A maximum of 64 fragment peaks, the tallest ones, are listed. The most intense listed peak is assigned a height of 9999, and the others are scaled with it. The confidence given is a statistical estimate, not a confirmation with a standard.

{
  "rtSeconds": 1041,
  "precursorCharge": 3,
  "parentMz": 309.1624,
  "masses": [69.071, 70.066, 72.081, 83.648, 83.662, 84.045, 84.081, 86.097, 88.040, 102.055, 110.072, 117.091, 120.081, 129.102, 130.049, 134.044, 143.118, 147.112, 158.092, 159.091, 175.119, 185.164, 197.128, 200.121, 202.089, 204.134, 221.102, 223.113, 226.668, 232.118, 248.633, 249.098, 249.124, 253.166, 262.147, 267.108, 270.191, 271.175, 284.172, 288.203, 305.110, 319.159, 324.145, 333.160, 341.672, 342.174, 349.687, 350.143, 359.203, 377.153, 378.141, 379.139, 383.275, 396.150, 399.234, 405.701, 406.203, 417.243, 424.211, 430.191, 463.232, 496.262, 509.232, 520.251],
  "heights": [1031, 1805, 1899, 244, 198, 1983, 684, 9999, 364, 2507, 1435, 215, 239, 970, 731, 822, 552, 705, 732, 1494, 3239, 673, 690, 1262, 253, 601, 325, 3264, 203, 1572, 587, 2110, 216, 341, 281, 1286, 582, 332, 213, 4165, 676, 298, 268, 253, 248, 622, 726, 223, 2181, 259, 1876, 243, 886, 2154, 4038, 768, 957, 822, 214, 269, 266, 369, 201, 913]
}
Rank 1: EHELELR, 0.95
Mods: none
Elemental formula: C39H64N12O14
Protein match: MICOS complex subunit MIC60 (PSYICH_LOCUS14393, A0A9P0D8Y2)
Residues: 445-451
Precursor neutral mass: 924.465 Da
Order not shown by the fragments: E1-H2
Annotation: 175.119 = y1 +R | 288.203 = y2 +L | 417.243 = y3 +E | 267.108 = b2 +EH | 396.150 = b3 +E | 509.232 = b4 +L | 158.092 = y1-NH3 | 270.191 = y2-H2O | 271.175 = y2-NH3 | 399.234 = y3-H2O | 200.121 = y3-H2O²⁺ | 249.098 = b2-H2O | 378.141 = b3-H2O | 102.055 = a1 | 84.045 = imm. E-H2O | 86.097 = imm. L/I | 110.072 = imm. H

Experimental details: Sample origin: Psylliodes chrysocephalus. Sample details: material: whole body, adult females (pool of 4). The proteins had been digested by trypsin. The spectra come from Q Exactive, and fragmentation was by HCD.